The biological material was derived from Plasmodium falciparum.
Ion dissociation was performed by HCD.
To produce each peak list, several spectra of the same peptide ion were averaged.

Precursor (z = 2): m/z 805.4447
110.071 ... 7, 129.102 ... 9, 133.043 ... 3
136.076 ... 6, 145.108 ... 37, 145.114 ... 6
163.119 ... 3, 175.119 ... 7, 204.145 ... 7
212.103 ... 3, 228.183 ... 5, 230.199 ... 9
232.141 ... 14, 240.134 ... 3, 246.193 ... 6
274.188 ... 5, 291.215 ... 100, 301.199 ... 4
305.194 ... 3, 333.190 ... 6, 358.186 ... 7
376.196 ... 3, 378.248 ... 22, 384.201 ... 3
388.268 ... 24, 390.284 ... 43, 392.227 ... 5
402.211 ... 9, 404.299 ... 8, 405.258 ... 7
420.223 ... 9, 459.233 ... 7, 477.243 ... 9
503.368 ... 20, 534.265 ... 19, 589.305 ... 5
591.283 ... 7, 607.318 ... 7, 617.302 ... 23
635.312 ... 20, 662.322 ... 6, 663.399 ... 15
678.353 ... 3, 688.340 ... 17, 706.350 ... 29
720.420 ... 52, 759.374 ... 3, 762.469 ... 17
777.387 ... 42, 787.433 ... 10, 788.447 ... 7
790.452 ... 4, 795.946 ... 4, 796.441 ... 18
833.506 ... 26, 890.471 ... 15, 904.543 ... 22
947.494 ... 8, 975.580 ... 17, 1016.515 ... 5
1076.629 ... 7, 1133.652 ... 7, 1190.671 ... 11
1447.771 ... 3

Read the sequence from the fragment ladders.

With a charge of 2+, the precursor at m/z 805.4447 amounts to 1608.875 Da as a neutral molecule.

y ions read from the C-terminal end; the starting point is water plus a proton (19.018):
y1 291.215: +272.197 = K(+144.10)
y2 390.284: +99.069 = V
y3 503.368: +113.084 = L/I
y? 663.399: +160.031 = possibly C + G (order not shown)
y? 720.420: +57.021 = G
y? 833.506: +113.086 = L/I
y? 904.543: +71.037 = A
y? 975.580: +71.037 = A
y? 1076.629: +101.049 = T
y? 1133.652: +57.023 = G
y? 1190.671: +57.019 = G
End of the y ladder to MH+: 419.21 = possibly F + Q, or M(+15.99) + Q, after taking off the terminal +144.10 (order not shown)

Starting from a proton (1.007), the b series reads from the N-terminus:
b1 232.141: +231.134 = S with the terminal +144.10
b2 333.190: +101.049 = T
b3 420.223: +87.033 = S
b4 477.243: +57.020 = G
b5 534.265: +57.022 = G
b6 635.312: +101.047 = T
b7 706.350: +71.038 = A
b8 777.387: +71.037 = A
b9 890.471: +113.084 = L/I
b10 947.494: +57.023 = G

Putting the steps together: [iTRAQ4plex]-STSGGTAALG[160.031 Da]LVK[iTRAQ4plex]. This is not a full sequence. L = Leu or Ile.

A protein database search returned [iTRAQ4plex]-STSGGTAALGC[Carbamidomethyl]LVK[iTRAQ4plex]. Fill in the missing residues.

160.031 = C[Carbamidomethyl] (calculated 160.031)
Its calculated mass is 1608.875 Da, and the precursor gives 1608.875.

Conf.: near certain, 99%
Ion assignments: 133.043 Imm-C(cam), 145.108 whole tag, 204.145 a(1), 232.141 b(1), 274.188 y(1)-17, 291.215 y(1), 305.194 a(2), 333.190 b(2), 390.284 y(2), 392.227 a(3), 402.211 b(3)-18, 420.223 b(3), 459.233 b(4)-18, 477.243 b(4), 503.368 y(3), 534.265 b(5), 607.318 a(6), 617.302 b(6)-18, 635.312 b(6), 663.399 y(4), 678.353 a(7), 688.340 b(7)-18, 706.350 b(7), 720.420 y(5), 759.374 b(8)-18, 777.387 b(8), 796.441 precursor-18^2, 833.506 y(6), 890.471 b(9), 904.543 y(7), 947.494 b(10), 975.580 y(8), 1076.629 y(9), 1133.652 y(10), 1190.671 y(11)